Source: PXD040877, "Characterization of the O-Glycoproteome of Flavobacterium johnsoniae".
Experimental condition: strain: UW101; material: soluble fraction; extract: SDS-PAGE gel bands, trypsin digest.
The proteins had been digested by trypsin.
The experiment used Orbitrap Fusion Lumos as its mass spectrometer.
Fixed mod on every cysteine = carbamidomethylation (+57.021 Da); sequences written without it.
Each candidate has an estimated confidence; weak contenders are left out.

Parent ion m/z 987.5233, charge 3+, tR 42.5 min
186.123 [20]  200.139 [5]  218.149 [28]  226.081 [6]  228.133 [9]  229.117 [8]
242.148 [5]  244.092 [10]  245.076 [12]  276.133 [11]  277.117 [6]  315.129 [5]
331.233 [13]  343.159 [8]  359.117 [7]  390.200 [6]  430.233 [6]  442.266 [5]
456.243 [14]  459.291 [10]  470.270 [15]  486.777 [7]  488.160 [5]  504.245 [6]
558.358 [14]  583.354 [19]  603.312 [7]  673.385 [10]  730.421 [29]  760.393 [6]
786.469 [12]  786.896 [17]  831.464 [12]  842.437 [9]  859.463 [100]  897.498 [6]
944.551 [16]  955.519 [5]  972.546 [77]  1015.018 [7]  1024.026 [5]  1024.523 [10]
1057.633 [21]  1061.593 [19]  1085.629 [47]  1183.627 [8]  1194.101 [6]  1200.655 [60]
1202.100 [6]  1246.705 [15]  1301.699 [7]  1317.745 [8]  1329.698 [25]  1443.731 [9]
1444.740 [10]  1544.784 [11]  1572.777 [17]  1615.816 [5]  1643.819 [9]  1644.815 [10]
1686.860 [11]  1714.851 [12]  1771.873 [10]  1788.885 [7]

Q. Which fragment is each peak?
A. [(218.149, "y2"), (331.233, "y3"), (459.291, "y4"), (558.358, "y5"), (673.385, "y6"), (786.469, "y7"), (1061.593, "y9"), (1246.705, "y11"), (1317.745, "y12"), (470.270, "b4"), (583.354, "b5"), (730.421, "b6"), (859.463, "b7"), (430.233, "b7(2+)"), (972.546, "b8"), (486.777, "b8(2+)"), (1085.629, "b9"), (1200.655, "b10"), (1329.698, "b11"), (1443.731, "b12"), (1572.777, "b13"), (786.896, "b13(2+)"), (1643.819, "b14"), (1714.851, "b15"), (1771.873, "b16"), (1024.026, "b18(2+)"), (1202.100, "b21(2+)"), (200.139, "y2-H2O"), (442.266, "y4-NH3"), (897.498, "y8-NH3"), (842.437, "b7-NH3"), (955.519, "b8-NH3"), (1183.627, "b10-NH3"), (1015.018, "b18-H2O(2+)"), (831.464, "a7"), (944.551, "a8"), (1057.633, "a9"), (1301.699, "a11"), (1544.784, "a13"), (1615.816, "a14"), (1686.860, "a15"), (186.123, "int(GK)"), (226.081, "int(EN-H2O)"), (228.133, "int(VQ)"), (229.117, "int(ID)"), (242.148, "int(QL)"), (244.092, "int(EN)"), (245.076, "int(DE)"), (276.133, "int(FQ)"), (277.117, "int(FE)"), (315.129, "int(NEA)"), (343.159, "int(DVQ)"), (359.117, "int(DEN)"), (390.200, "int(ELF)"), (456.243, "int(QLDV)"), (488.160, "int(DENE)"), (504.245, "int(FQLD)"), (1024.523, "b18(2+) M+1"), (1444.740, "b12 M+1"), (1644.815, "b14 M+1")]

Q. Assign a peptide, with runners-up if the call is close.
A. RALELFELIDENEAAGKFQLDVQIAK (confidence 0.99)